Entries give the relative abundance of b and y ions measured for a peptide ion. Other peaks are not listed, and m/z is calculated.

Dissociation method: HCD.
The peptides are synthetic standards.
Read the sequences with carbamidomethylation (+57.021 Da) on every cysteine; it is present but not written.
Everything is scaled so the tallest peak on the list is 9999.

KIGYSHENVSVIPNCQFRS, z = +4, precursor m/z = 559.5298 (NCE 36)
106.050=1904 <y1>,
242.186=1745 <b2>,
262.151=1904 <y2>,
343.685=159 <b6++>,
349.158=952 <y5++>,
372.521=159 <b10+++>,
406.179=159 <y6++>,
408.206=476 <b7++>,
409.219=4760 <y3>,
454.706=9682 <y7++>,
462.271=635 <b4>,
465.227=4760 <b8++>,
511.248=476 <y8++>,
514.762=5077 <b9++>,
537.278=4125 <y4>,
558.278=9999 <b10++>,
607.812=5236 <b11++>,
664.354=1428 <b12++>,
686.362=635 <b6>,
697.309=4918 <y5>,
811.352=3808 <y6>,
815.405=635 <b7>,
908.404=6664 <y7>,
929.448=635 <b8>,
1021.488=317 <y8>,
1115.548=635 <b10>,
1214.616=793 <b11>

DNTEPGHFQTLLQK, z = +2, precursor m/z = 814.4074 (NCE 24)
147.113=1100 <y1>,
230.077=1500 <b2>,
275.171=1500 <y2>,
331.125=1800 <b3>,
388.255=1400 <y3>,
460.167=1400 <b4>,
501.340=500 <y4>,
507.790=400 <y8++>,
536.301=100 <y9++>,
564.241=200 <b10++>,
584.827=9999 <y10++>,
602.387=600 <y5>,
620.783=400 <b11++>,
649.349=800 <y11++>,
677.325=400 <b12++>,
699.872=1400 <y12++>,
730.446=600 <y6>,
741.355=300 <b13++>,
751.301=800 <b7>,
756.894=2400 <y13++>,
877.514=1100 <y7>,
898.369=400 <b8>,
1026.427=400 <b9>,
1071.595=400 <y9>,
1127.475=400 <b10>,
1168.647=7402 <y10>,
1240.559=800 <b11>,
1297.690=300 <y11>,
1353.643=1300 <b12>,
1481.702=600 <b13>

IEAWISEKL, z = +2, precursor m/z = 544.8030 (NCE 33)
132.102=1200 <y1>,
243.134=9999 <b2>,
260.197=3501 <y2>,
314.171=2900 <b3>,
389.239=900 <y3>,
476.271=5297 <y4>,
500.250=900 <b4>,
589.356=3501 <y5>,
775.435=2600 <y6>,
846.472=7001 <y7>,
957.504=900 <b8>,
975.515=3798 <y8>

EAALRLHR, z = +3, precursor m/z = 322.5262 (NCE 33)
175.119=7997 <y1>,
291.185=2400 <y4++>,
312.178=2099 <y2>,
347.727=5600 <y5++>,
383.246=9999 <y6++>,
418.764=2800 <y7++>,
425.262=3100 <y3>

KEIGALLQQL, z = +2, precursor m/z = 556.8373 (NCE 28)
132.102=1800 <y1>,
258.145=600 <b2>,
260.160=4399 <y2>,
306.689=200 <b6++>,
363.231=1200 <b7++>,
371.229=1700 <b3>,
388.219=1100 <y3>,
427.261=1700 <b8++>,
428.250=400 <b4>,
491.290=1200 <b9++>,
499.287=3999 <b5>,
501.303=500 <y4>,
612.372=9999 <b6>,
614.387=500 <y5>,
725.456=9901 <b7>,
853.514=7997 <b8>,
855.530=200 <y8>,
981.573=2400 <b9>

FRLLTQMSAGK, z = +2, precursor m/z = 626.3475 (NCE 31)
147.113=4299 <y1>,
204.134=9999 <y2>,
275.171=4899 <y3>,
304.177=1400 <b2>,
362.203=5297 <y4>,
380.229=1400 <b6++>,
489.265=400 <b8++>,
493.244=2300 <y5>,
530.345=1800 <b4>,
631.393=2199 <b5>,
722.350=2400 <y7>,
759.451=6699 <b6>,
835.434=700 <y8>,
890.492=4599 <b7>,
948.518=2500 <y9>,
977.524=5600 <b8>,
1048.561=7900 <b9>,
1105.582=5297 <b10>

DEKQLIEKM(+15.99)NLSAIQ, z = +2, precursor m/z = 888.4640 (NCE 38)
147.076=9999 <y1>,
245.077=2700 <b2>,
260.160=3300 <y2>,
373.172=4099 <b3>,
492.772=500 <b8++>,
501.230=9101 <b4>,
566.289=500 <b9++>,
614.314=5800 <b5>,
623.311=900 <b10++>,
727.398=3501 <b6>,
830.951=1000 <y14++>,
856.441=2099 <b7>